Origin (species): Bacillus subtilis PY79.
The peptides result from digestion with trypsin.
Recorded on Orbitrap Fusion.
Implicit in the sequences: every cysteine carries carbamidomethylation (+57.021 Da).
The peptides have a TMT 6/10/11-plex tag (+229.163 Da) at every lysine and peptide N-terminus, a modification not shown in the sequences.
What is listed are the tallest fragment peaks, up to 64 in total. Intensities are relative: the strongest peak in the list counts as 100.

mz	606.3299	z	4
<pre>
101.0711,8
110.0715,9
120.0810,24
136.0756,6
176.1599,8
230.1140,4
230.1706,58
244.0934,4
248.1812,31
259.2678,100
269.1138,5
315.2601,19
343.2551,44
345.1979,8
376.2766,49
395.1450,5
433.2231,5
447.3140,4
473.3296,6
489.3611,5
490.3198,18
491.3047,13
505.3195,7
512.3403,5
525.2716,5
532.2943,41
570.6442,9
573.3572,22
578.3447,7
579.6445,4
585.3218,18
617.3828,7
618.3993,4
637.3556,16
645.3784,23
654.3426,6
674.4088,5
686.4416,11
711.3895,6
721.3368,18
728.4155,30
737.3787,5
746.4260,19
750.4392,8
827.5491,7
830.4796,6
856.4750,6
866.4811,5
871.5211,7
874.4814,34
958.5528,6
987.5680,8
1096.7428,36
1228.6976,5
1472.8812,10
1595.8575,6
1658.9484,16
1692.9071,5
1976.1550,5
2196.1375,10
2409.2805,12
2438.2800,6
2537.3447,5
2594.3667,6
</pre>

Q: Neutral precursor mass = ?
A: Mass (neutral) 2421.290 Da, computed as (m/z − 1.00728) × 4.

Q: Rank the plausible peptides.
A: {"TSNITQLVADQSGQIM(+15.99)NK": "confident"}

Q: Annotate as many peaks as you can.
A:
230.1706 intact tag
376.2766 y1+
532.2943 b3+
874.4814 b6+
728.4155 b5-H2O+
645.3784 b4+
573.3572 y3-CH4SO+
746.4260 b5+
490.3198 y2+
637.3556 y3+
686.4416 y4-CH4SO+
750.4392 y4+
987.5680 b7+
101.0711 imm(Q)
617.3828 a4+
871.5211 y6-CH4SO+
958.5528 y7-CH4SO+
856.4750 b6-H2O+